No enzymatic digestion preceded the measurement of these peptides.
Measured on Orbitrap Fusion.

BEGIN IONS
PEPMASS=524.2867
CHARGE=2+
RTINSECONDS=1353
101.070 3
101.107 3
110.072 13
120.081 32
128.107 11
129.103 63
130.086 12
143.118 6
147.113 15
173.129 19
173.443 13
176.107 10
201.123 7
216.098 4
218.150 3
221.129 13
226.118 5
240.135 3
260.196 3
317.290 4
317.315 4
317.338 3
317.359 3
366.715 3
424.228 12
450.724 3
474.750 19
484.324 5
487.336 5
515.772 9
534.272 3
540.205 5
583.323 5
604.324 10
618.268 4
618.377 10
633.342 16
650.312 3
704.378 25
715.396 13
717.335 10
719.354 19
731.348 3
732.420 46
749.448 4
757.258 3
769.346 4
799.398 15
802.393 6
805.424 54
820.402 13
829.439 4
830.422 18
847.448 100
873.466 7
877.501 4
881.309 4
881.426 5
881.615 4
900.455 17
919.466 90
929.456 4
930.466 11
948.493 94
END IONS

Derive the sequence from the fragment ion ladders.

The 2+ precursor at m/z 524.2867 corresponds to a neutral mass of 1046.559 Da.

We read the y series from the C-terminus, starting from water plus a proton (19.018):
y1 147.113: +128.095 = K
y2 218.150: +71.037 = A
y4 487.336: +269.186 = a mass that would fit L/I + R
y5 618.377: +131.041 = M
y6 732.420: +114.043 = N
y7 847.448: +115.028 = D
y8 948.493: +101.045 = T
From: last y ion; to: whole peptide (MH+); difference: 99.07 = V

b series, reading in from the N-terminus, initial value a proton (1.007):
b2 201.123: +200.116 = a mass that would fit L/I + S, or T + V
b? 717.335: +516.212 = a gap (residues unknown)
b? 830.422: +113.087 = L/I
Between the last b ion and the whole peptide (MH+ - H2O): 199.13 = a mass that would fit A + K

Across the two ladders, b 717.335 to the complement of y 487.336: 156.10 = R

The spectrum matches VTDNMRIAK, whose calculated mass is 1046.554 Da. Note that the steps do not separate L from I.

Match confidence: 0.99
Fragment ions:
101.107,imm. K
129.103,y1-18
130.086,y1-17
147.113,y1
173.129,a2
201.123,b2
218.150,y2
366.715,y6^2
424.228,y7^2
474.750,y8^2
487.336,y4
515.772,precursor-17^2
618.377,y5
715.396,y6-17
717.335,b6
732.420,y6
829.439,y7-18
830.422,b7
847.448,y7
948.493,y8